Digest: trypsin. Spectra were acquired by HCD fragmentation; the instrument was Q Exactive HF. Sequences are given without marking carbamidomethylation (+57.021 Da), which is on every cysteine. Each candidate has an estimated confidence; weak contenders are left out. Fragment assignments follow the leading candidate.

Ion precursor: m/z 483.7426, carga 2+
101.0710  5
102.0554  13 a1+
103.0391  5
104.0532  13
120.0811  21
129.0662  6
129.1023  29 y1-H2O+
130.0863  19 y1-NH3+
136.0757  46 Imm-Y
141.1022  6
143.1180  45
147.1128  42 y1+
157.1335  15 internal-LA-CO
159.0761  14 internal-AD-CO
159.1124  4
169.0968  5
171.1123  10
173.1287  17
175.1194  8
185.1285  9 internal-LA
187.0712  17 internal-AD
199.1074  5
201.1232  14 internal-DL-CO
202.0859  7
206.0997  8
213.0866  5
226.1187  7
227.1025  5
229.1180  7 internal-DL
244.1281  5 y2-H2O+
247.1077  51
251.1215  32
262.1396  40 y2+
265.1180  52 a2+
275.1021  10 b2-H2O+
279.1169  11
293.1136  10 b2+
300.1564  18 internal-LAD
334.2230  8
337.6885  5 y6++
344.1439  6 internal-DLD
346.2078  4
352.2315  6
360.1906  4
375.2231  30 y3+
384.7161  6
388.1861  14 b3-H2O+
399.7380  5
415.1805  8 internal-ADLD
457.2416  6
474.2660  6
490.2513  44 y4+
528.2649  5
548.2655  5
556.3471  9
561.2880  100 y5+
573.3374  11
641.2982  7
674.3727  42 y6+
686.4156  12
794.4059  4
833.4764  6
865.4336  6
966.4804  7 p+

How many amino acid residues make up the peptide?
8 residues.

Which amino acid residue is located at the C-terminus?
That is lysine (K).

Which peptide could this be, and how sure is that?
EYLADLDK (prob. 0.99)

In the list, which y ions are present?
y1, y2, y3, y4, y5 and y6.